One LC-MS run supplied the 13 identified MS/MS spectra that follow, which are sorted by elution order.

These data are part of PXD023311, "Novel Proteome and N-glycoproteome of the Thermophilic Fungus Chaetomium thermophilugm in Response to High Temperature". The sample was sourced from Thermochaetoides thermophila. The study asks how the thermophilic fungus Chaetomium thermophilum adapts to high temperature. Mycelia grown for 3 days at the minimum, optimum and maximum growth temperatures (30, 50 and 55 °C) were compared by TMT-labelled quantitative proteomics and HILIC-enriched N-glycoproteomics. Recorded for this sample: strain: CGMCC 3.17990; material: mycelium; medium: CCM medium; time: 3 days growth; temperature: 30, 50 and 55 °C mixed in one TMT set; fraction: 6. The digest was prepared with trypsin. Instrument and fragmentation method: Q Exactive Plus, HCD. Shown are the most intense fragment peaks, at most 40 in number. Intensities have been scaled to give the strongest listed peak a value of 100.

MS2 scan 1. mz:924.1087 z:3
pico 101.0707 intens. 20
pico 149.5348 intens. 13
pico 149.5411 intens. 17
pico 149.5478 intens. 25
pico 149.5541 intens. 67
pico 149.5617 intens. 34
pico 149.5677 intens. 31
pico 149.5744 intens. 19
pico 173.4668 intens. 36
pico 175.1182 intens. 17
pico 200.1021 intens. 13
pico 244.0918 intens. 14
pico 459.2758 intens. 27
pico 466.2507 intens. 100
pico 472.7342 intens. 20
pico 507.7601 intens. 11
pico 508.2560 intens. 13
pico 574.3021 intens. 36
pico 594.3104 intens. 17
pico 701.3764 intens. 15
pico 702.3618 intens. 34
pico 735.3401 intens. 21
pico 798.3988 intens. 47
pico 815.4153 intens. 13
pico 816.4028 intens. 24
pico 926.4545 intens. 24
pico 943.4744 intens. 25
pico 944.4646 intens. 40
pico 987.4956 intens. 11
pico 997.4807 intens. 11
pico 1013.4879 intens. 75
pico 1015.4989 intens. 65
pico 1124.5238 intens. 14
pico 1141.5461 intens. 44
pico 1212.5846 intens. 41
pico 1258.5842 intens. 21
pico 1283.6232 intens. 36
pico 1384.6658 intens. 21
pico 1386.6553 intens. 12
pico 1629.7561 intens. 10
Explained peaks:
m/z 175.1182: y1
m/z 466.2507: y4
m/z 594.3104: y5
m/z 798.3988: y7
m/z 926.4545: y8
m/z 1013.4879: y9
m/z 1141.5461: y10
m/z 1212.5846: y11
m/z 1283.6232: y12
m/z 1384.6658: y13
m/z 459.2758: b2
m/z 574.3021: b3
m/z 702.3618: b4
m/z 816.4028: b5
m/z 944.4646: b6
m/z 1015.4989: b7
m/z 1258.5842: b9
m/z 1629.7561: b13
m/z 1124.5238: y10-NH3
m/z 997.4807: b7-H2O
m/z 200.1021: QA internal
m/z 244.0918: QN[+0.9840] internal
m/z 101.0707: Q immonium
Suggested sequence: [+229.1629]-TQN[+0.9840]QNQAQDQTAAQSQGFQPGHR
Posterior probability: 0.98
Other candidates: none in contention
Modified residues: a TMT 6/10/11-plex tag on the N-terminus and deamidation on N3
Error: +0.9 ppm
Intensity explained: 66%

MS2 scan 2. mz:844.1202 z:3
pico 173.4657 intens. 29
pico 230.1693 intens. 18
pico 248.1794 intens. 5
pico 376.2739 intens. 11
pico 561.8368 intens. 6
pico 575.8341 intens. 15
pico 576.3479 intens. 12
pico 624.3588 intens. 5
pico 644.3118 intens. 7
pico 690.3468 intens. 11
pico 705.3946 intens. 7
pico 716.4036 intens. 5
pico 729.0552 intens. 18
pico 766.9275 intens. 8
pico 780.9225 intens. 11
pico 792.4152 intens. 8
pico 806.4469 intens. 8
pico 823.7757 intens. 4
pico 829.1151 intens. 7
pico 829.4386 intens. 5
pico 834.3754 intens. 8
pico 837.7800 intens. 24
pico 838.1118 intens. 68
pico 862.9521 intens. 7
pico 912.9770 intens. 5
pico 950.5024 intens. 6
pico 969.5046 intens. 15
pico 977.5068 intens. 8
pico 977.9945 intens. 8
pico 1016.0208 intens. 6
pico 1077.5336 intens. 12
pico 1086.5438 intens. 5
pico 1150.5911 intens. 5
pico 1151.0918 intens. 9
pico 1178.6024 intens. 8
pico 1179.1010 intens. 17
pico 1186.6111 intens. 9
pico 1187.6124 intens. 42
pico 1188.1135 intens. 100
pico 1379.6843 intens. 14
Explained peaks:
m/z 376.2739: y1
m/z 576.3479: y3
m/z 705.3946: y4
m/z 806.4469: y5
m/z 969.5046: y6
m/z 1379.6843: y10
m/z 690.3468: y10++
m/z 950.5024: y12++
m/z 729.0552: y14+++
m/z 575.8341: b5++
m/z 624.3588: b6++
m/z 716.4036: b8++
m/z 780.9225: b9++
m/z 912.9770: b11++
m/z 977.5068: b12++
m/z 1077.5336: b14++
m/z 837.7800: parent-H2O+++
m/z 838.1118: parent-NH3+++
m/z 230.1693: cleaved tag
Suggested sequence: [+229.1629]-DREYK[+229.1629]PPSEYTEAEK[+229.1629] as its M+1 isotope
Posterior probability: 0.99
Other candidates: none in contention
Modified residues: a TMT 6/10/11-plex tag on the N-terminus, a TMT 6/10/11-plex tag on K5 and a TMT 6/10/11-plex tag on K15
Intensity explained: 47%

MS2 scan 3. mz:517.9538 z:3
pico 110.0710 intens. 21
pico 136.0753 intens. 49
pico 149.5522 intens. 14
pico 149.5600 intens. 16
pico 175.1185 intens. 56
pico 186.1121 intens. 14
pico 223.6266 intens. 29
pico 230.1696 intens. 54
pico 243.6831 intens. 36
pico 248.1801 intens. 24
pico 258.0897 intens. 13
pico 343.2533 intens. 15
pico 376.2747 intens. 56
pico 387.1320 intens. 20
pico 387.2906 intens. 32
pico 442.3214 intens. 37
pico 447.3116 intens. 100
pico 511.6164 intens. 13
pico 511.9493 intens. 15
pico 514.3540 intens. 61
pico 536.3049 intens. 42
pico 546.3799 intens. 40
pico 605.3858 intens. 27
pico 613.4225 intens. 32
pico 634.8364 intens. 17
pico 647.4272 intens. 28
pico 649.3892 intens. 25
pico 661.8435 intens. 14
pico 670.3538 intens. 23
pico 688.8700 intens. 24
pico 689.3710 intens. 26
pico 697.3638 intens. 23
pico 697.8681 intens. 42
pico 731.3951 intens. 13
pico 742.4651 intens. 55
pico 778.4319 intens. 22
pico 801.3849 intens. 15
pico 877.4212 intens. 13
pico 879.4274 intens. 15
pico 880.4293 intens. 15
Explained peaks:
m/z 175.1185: y1
m/z 223.6266: y3++
m/z 343.2533: b1
m/z 442.3214: b2
m/z 605.3858: b3
m/z 688.8700: b10++
m/z 801.3849: y7-NH3
m/z 511.6164: parent-H2O+++
m/z 511.9493: parent-NH3+++
m/z 136.0753: Y immonium
m/z 230.1696: cleaved tag
m/z 689.3710: b10++ M+1
Suggested sequence: [+229.1629]-IVYQSAVDRDR as its M+1 isotope
Posterior probability: 0.98
Other candidates: none in contention
Modified residues: a TMT 6/10/11-plex tag on the N-terminus
Intensity explained: 30%

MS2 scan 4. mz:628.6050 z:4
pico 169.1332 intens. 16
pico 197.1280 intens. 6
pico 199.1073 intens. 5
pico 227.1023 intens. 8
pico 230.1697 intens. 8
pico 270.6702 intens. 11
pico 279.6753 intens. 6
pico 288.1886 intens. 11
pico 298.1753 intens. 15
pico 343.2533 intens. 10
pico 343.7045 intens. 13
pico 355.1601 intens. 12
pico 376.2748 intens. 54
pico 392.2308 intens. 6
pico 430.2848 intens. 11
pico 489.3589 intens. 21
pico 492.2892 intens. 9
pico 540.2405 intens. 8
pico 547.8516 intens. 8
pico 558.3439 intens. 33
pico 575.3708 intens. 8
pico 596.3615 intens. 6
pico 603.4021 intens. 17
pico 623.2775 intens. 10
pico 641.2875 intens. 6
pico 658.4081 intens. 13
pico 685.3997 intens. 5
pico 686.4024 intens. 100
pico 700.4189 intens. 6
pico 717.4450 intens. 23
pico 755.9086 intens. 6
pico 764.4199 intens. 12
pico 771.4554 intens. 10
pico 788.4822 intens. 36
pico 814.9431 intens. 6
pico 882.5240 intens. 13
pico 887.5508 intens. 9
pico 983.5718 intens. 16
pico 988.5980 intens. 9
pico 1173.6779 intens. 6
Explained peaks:
m/z 376.2748: y1
m/z 489.3589: y2
m/z 603.4021: y3
m/z 717.4450: y4
m/z 788.4822: y5
m/z 887.5508: y6
m/z 988.5980: y7
m/z 1173.6779: y9
m/z 764.4199: y12++
m/z 814.9431: y13++
m/z 343.2533: b1
m/z 430.2848: b2
m/z 558.3439: b3
m/z 686.4024: b4
m/z 882.5240: b6
m/z 983.5718: b7
m/z 700.4189: y4-NH3
m/z 771.4554: y5-NH3
m/z 755.9086: y12-NH3++
m/z 658.4081: a4
m/z 169.1332: PV-CO internal
m/z 197.1280: PV internal
m/z 199.1073: TP internal
m/z 227.1023: PE internal
m/z 298.1753: PVT internal
m/z 355.1601: PEQ internal
m/z 540.2405: PEQGQ internal
m/z 641.2875: PEQGQT internal
m/z 230.1697: cleaved tag
Suggested sequence: [+229.1629]-ISQQPVTPEQGQTVANNIK[+229.1629] as its M+1 isotope
Posterior probability: 0.99
Other candidates: none in contention
Modified residues: a TMT 6/10/11-plex tag on the N-terminus and a TMT 6/10/11-plex tag on K19
Intensity explained: 84%

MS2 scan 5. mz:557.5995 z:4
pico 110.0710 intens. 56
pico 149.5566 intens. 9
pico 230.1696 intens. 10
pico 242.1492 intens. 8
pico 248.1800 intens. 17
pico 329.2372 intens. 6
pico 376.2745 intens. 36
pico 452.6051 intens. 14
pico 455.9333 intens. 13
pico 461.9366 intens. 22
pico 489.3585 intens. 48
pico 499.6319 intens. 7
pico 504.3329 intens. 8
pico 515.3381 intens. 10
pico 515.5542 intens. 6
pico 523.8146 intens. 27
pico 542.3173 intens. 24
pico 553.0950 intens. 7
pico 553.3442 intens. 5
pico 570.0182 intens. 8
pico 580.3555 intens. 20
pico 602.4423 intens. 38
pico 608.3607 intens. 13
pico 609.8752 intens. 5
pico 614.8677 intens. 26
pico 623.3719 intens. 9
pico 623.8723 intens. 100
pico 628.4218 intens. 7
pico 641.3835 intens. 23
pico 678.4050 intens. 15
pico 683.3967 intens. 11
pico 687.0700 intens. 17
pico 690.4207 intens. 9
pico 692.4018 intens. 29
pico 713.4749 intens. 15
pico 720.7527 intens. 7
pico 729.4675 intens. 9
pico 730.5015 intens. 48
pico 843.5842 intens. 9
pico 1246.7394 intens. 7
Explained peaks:
m/z 376.2745: y1
m/z 489.3585: y2
m/z 602.4423: y3
m/z 730.5015: y4
m/z 843.5842: y5
m/z 523.8146: b6++
m/z 580.3555: b7++
m/z 1246.7394: b8
m/z 623.8723: b8++
m/z 692.4018: b9++
m/z 461.9366: b9+++
m/z 499.6319: b10+++
m/z 542.3173: b11+++
m/z 713.4749: y4-NH3
m/z 614.8677: b8-H2O++
m/z 683.3967: b9-H2O++
m/z 553.0950: parent-NH3++++
m/z 242.1492: IQ internal
m/z 110.0710: H immonium
m/z 230.1696: cleaved tag
m/z 553.3442: parent-NH3++++ M+1
Suggested sequence: [+229.1629]-LK[+229.1629]GSSDLSHIQIIK[+229.1629] as its M+1 isotope
Posterior probability: 0.99
Other candidates: none in contention
Modified residues: a TMT 6/10/11-plex tag on the N-terminus, a TMT 6/10/11-plex tag on K2 and a TMT 6/10/11-plex tag on K14
Intensity explained: 73%

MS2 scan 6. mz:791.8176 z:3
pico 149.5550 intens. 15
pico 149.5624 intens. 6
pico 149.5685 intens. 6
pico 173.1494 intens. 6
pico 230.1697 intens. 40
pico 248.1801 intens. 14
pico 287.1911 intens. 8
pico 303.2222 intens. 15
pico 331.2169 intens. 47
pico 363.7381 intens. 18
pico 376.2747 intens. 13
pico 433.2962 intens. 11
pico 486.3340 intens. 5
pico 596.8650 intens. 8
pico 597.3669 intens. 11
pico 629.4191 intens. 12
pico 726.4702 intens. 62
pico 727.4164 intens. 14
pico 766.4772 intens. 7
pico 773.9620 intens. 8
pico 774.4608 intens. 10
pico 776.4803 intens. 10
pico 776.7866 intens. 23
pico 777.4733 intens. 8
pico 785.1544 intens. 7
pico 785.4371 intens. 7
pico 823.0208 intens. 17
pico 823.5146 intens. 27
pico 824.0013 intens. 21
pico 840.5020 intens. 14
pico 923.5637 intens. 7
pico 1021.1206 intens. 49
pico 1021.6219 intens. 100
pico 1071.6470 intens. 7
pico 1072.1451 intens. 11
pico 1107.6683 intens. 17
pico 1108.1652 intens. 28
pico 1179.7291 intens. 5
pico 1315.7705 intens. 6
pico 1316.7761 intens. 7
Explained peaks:
m/z 376.2747: y1
m/z 433.2962: y2
m/z 629.4191: y4
m/z 726.4702: y5
m/z 363.7381: y5++
m/z 1179.7291: y10
m/z 766.4772: y13++
m/z 823.0208: y14++
m/z 1021.1206: y18++
m/z 331.2169: b1
m/z 727.4164: b5
m/z 840.5020: b6
m/z 596.8650: b9++
m/z 773.9620: b13++
m/z 303.2222: a1
m/z 785.1544: parent-H2O+++
m/z 230.1697: cleaved tag
m/z 597.3669: b9++ M+1
m/z 774.4608: b13++ M+1
m/z 1021.6219: y18++ M+1
Suggested sequence: [+229.1629]-TPVAELPVRPASVVPPVGK[+229.1629] as its M+2 isotope
Posterior probability: 0.99
Other candidates: none in contention
Modified residues: a TMT 6/10/11-plex tag on the N-terminus and a TMT 6/10/11-plex tag on K19
Intensity explained: 66%

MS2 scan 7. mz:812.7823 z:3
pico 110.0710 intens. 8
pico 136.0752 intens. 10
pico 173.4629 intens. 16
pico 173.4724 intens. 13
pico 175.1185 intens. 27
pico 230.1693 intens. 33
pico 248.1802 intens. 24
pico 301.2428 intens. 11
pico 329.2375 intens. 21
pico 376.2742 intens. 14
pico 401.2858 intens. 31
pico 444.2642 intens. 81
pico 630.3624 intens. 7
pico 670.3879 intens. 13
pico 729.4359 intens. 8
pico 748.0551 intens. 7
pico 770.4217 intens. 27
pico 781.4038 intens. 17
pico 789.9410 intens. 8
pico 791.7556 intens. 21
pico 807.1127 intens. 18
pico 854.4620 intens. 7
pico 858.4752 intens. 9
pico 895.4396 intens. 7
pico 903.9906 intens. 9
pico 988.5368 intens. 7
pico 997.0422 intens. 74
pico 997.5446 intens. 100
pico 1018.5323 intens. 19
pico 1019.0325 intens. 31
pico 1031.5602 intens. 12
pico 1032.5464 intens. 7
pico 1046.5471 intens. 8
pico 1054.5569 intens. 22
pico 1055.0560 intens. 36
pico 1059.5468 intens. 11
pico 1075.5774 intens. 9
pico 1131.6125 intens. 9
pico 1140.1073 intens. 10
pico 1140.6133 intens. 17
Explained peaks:
m/z 175.1185: y1
m/z 401.2858: y3
m/z 670.3879: y6
m/z 789.9410: y16++
m/z 854.4620: y17++
m/z 903.9906: y18++
m/z 997.0422: y20++
m/z 1054.5569: y21++
m/z 329.2375: b1
m/z 444.2642: b2
m/z 630.3624: b4
m/z 729.4359: b5
m/z 858.4752: b6
m/z 1059.5468: b8
m/z 1018.5323: b19++
m/z 1131.6125: b21++
m/z 988.5368: y20-NH3++
m/z 301.2428: a1
m/z 1031.5602: a8
m/z 807.1127: parent-NH3+++
m/z 230.1693: cleaved tag
m/z 997.5446: y20++ M+1
m/z 1019.0325: b19++ M+1
m/z 1055.0560: y21++ M+1
Suggested sequence: [+229.1629]-VN[+0.9840]SVVENSPAAAAGLRPGDLIR
Posterior probability: 0.90
Other candidates: none in contention
Modified residues: a TMT 6/10/11-plex tag on the N-terminus and deamidation on N2
Error: -3.5 ppm
Intensity explained: 74%

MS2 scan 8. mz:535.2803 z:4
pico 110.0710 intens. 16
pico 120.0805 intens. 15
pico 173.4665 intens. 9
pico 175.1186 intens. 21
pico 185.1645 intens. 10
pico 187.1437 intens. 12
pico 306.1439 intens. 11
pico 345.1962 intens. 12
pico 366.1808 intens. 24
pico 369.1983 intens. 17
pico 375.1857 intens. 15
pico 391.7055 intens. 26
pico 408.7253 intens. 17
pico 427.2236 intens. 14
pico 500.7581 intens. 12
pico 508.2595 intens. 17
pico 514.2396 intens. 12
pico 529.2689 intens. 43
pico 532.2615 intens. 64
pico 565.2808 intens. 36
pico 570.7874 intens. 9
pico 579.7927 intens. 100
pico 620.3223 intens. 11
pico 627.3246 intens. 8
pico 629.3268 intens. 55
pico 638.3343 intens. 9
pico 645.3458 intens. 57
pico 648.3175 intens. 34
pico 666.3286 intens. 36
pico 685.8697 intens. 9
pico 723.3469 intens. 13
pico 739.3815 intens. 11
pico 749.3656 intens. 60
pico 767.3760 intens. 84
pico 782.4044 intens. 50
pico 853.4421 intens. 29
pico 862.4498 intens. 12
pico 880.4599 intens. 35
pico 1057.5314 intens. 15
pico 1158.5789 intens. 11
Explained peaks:
m/z 175.1186: y1
m/z 369.1983: y3
m/z 532.2615: y4
m/z 645.3458: y5
m/z 782.4044: y6
m/z 391.7055: y6++
m/z 853.4421: y7
m/z 427.2236: y7++
m/z 500.7581: y8++
m/z 1057.5314: y9
m/z 529.2689: y9++
m/z 1158.5789: y10
m/z 579.7927: y10++
m/z 629.3268: y11++
m/z 685.8697: y12++
m/z 345.1962: b1
m/z 508.2595: b2
m/z 565.2808: b3
m/z 666.3286: b4
m/z 767.3760: b5
m/z 880.4599: b6
m/z 570.7874: y10-H2O++
m/z 620.3223: y11-H2O++
m/z 648.3175: b4-H2O
m/z 749.3656: b5-H2O
m/z 862.4498: b6-H2O
m/z 638.3343: a4
m/z 739.3815: a5
m/z 306.1439: TGF internal
m/z 110.0710: H immonium
m/z 120.0805: F immonium
Suggested sequence: [+229.1629]-DYGTTLVTGFAHIYGHR as its M+1 isotope
Posterior probability: 0.99
Other candidates: none in contention
Modified residues: a TMT 6/10/11-plex tag on the N-terminus
Intensity explained: 89%

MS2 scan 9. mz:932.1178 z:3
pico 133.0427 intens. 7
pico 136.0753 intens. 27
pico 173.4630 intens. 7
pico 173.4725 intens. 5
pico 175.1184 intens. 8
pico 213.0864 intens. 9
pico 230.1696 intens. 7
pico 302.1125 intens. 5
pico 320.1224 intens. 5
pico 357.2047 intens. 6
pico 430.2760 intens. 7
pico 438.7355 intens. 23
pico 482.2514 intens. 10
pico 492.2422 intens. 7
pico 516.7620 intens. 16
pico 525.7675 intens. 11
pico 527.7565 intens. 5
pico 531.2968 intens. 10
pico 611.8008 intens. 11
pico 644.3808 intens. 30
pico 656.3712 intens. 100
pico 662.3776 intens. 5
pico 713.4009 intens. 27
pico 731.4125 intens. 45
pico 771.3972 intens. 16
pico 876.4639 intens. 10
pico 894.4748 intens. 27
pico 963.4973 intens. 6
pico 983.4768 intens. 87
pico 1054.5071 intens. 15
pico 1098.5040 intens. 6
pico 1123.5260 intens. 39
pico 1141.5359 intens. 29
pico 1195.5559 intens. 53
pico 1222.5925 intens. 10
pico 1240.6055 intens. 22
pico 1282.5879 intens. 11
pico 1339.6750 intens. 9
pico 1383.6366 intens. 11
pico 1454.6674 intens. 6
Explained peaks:
m/z 175.1184: y1
m/z 430.2760: y4
m/z 656.3712: y6
m/z 771.3972: y7
m/z 983.4768: y9
m/z 492.2422: y9++
m/z 1098.5040: y10
m/z 1195.5559: y11
m/z 1282.5879: y12
m/z 1383.6366: y13
m/z 1454.6674: y14
m/z 531.2968: b3
m/z 644.3808: b4
m/z 731.4125: b5
m/z 894.4748: b6
m/z 1054.5071: b7
m/z 1141.5359: b8
m/z 1240.6055: b9
m/z 1339.6750: b10
m/z 713.4009: b5-H2O
m/z 876.4639: b6-H2O
m/z 1123.5260: b8-H2O
m/z 1222.5925: b9-H2O
m/z 213.0864: PD internal
m/z 133.0427: C(cam) immonium
m/z 136.0753: Y immonium
m/z 230.1696: cleaved tag
Suggested sequence: [+229.1629]-SDVLSYC[+57.0215]SVVATSPDPDDPEAALR as its M+1 isotope
Posterior probability: 0.99
Other candidates: none in contention
Modified residues: a TMT 6/10/11-plex tag on the N-terminus and carbamidomethylation on C7
Intensity explained: 84%

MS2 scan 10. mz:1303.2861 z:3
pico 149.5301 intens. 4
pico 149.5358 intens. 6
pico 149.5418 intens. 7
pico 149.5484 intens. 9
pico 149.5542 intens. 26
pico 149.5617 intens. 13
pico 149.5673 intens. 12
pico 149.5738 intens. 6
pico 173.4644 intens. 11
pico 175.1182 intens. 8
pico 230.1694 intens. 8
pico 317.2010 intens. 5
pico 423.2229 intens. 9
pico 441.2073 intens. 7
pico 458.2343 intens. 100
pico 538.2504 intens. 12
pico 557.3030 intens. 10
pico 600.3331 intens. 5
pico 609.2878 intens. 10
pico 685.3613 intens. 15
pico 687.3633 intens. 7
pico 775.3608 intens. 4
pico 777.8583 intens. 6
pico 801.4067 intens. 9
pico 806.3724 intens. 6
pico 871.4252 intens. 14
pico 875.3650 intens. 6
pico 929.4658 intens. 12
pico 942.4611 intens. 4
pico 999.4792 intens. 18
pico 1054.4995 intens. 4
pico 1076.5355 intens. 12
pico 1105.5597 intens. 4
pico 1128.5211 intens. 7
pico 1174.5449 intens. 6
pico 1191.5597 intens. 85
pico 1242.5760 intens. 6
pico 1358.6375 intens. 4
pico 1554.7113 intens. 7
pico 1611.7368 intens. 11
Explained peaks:
m/z 175.1182: y1
m/z 458.2343: y4
m/z 557.3030: y5
m/z 685.3613: y7
m/z 871.4252: y9
m/z 942.4611: y10
m/z 999.4792: y11
m/z 1128.5211: y12
m/z 1242.5760: y13
m/z 1554.7113: y17
m/z 777.8583: y17++
m/z 1611.7368: y18
m/z 806.3724: y18++
m/z 1054.4995: y24++
m/z 1358.6375: y30++
m/z 317.2010: b1
m/z 600.3331: b3
m/z 687.3633: b4
m/z 801.4067: b5
m/z 929.4658: b6
m/z 1076.5355: b7
m/z 1191.5597: b8
m/z 441.2073: y4-NH3
m/z 423.2229: DPPL internal
m/z 538.2504: PPLDD internal
m/z 609.2878: PPLDDA internal
m/z 230.1694: cleaved tag
Suggested sequence: [+229.1629]-SPWSNQFDPPLDDAPSVGGVGPGGTNEGAGEGAVPGER as its M+1 isotope
Posterior probability: 0.99
Other candidates: none in contention
Modified residues: a TMT 6/10/11-plex tag on the N-terminus
Intensity explained: 78%

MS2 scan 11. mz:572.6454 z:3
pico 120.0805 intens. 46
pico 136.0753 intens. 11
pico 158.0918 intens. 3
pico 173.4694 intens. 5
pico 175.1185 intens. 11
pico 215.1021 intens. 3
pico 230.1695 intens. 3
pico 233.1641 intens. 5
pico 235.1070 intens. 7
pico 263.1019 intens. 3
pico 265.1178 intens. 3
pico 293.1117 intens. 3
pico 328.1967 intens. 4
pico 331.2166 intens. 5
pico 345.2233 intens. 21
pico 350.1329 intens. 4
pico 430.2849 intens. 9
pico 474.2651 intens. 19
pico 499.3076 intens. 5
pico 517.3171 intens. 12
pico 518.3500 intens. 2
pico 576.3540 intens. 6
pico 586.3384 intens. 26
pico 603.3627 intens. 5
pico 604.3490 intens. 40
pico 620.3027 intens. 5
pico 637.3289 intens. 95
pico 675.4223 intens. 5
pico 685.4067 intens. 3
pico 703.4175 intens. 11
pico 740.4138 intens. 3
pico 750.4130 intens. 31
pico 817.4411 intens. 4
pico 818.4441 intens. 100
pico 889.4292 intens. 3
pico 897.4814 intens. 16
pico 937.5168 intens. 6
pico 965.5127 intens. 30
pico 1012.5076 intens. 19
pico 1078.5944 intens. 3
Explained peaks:
m/z 175.1185: y1
m/z 345.2233: y3
m/z 474.2651: y4
m/z 637.3289: y5
m/z 750.4130: y6
m/z 897.4814: y7
m/z 1012.5076: y8
m/z 331.2166: b1
m/z 430.2849: b2
m/z 517.3171: b3
m/z 604.3490: b4
m/z 703.4175: b5
m/z 818.4441: b6
m/z 965.5127: b7
m/z 1078.5944: b8
m/z 158.0918: y1-NH3
m/z 328.1967: y3-NH3
m/z 620.3027: y5-NH3
m/z 499.3076: b3-H2O
m/z 586.3384: b4-H2O
m/z 685.4067: b5-H2O
m/z 576.3540: a4
m/z 675.4223: a5
m/z 937.5168: a7
m/z 215.1021: VD internal
m/z 235.1070: DF-CO internal
m/z 263.1019: DF internal
m/z 265.1178: YE-CO internal
m/z 293.1117: YE internal
m/z 350.1329: YEG internal
m/z 120.0805: F immonium
m/z 136.0753: Y immonium
m/z 230.1695: cleaved tag
Suggested sequence: [+229.1629]-TVSSVDFIYEGLR as its M+1 isotope
Posterior probability: 0.99
Other candidates: none in contention
Modified residues: a TMT 6/10/11-plex tag on the N-terminus
Intensity explained: 96%

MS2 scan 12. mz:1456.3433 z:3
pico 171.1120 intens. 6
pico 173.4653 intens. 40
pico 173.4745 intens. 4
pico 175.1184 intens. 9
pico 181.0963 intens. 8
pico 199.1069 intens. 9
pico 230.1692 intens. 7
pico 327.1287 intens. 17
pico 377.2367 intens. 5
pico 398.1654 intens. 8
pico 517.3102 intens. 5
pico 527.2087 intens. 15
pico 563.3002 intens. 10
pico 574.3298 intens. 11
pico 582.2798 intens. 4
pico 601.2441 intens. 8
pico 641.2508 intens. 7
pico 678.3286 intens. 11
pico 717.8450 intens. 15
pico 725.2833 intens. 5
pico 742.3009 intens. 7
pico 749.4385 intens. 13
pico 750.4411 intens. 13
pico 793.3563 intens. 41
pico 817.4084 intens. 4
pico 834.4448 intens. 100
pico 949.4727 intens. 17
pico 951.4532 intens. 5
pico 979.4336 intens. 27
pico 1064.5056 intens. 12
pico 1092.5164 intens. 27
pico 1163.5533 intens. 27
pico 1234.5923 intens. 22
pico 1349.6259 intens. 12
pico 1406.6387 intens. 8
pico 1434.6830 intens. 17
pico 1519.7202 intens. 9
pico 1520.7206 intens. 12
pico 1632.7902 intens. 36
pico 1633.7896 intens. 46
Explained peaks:
m/z 175.1184: y1
m/z 517.3102: y5
m/z 574.3298: y6
m/z 834.4448: y8
m/z 949.4727: y9
m/z 1064.5056: y10
m/z 1434.6830: y14
m/z 717.8450: y14++
m/z 377.2367: b1
m/z 563.3002: b3
m/z 678.3286: b4
m/z 793.3563: b5
m/z 979.4336: b6
m/z 1092.5164: b7
m/z 1163.5533: b8
m/z 1234.5923: b9
m/z 1349.6259: b10
m/z 1406.6387: b11
m/z 1519.7202: b12
m/z 171.1120: GL internal
m/z 181.0963: PT-H2O internal
m/z 199.1069: PT internal
m/z 327.1287: PND internal
m/z 398.1654: PNDA internal
m/z 527.2087: PNDAE internal
m/z 601.2441: PTATDD internal
m/z 641.2508: PNDAEN internal
m/z 230.1692: cleaved tag
m/z 1520.7206: b12 M+1
Suggested sequence: [+229.1629]-FADDDWLAAN[+0.9840]GLLPNDAENTSSSVPTPTATDDPYGGATIR as its M+1 isotope
Posterior probability: 0.90
Other candidates: none in contention
Modified residues: a TMT 6/10/11-plex tag on the N-terminus and deamidation on N10
Intensity explained: 73%

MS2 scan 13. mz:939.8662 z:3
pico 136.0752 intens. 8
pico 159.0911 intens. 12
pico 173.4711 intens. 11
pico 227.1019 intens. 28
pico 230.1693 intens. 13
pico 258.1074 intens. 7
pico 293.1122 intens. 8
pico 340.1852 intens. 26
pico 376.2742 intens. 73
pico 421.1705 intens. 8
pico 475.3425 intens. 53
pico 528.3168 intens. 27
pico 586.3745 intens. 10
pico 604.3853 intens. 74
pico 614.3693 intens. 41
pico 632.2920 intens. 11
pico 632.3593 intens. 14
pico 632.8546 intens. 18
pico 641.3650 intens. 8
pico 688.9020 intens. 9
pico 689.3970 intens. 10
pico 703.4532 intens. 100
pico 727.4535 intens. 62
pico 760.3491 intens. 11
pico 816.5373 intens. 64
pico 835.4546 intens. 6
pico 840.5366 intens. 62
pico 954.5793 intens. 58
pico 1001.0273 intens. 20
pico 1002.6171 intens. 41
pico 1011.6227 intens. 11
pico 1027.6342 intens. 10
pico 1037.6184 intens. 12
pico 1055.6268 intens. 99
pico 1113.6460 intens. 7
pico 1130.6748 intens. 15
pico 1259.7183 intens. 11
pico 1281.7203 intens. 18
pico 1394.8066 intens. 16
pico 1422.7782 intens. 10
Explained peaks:
m/z 376.2742: y1
m/z 475.3425: y2
m/z 604.3853: y3
m/z 703.4532: y4
m/z 816.5373: y5
m/z 1002.6171: y6
m/z 1130.6748: y7
m/z 1259.7183: y8
m/z 1422.7782: y9
m/z 614.3693: b4
m/z 727.4535: b5
m/z 840.5366: b6
m/z 954.5793: b7
m/z 1055.6268: b8
m/z 1281.7203: b10
m/z 1394.8066: b11
m/z 586.3745: y3-H2O
m/z 1113.6460: y7-NH3
m/z 1037.6184: b8-H2O
m/z 1027.6342: a8
m/z 227.1019: PE internal
m/z 258.1074: EQ internal
m/z 293.1122: YE internal
m/z 340.1852: PEL internal
m/z 421.1705: YEQ internal
m/z 632.2920: PELYE internal
m/z 760.3491: PELYEQ internal
m/z 136.0752: Y immonium
m/z 159.0911: W immonium
m/z 230.1693: cleaved tag
Suggested sequence: [+229.1629]-IAAEILNTPELYEQWLVEVK[+229.1629] as its M+1 isotope
Posterior probability: 0.99
Other candidates: none in contention
Modified residues: a TMT 6/10/11-plex tag on the N-terminus and a TMT 6/10/11-plex tag on K20
Intensity explained: 88%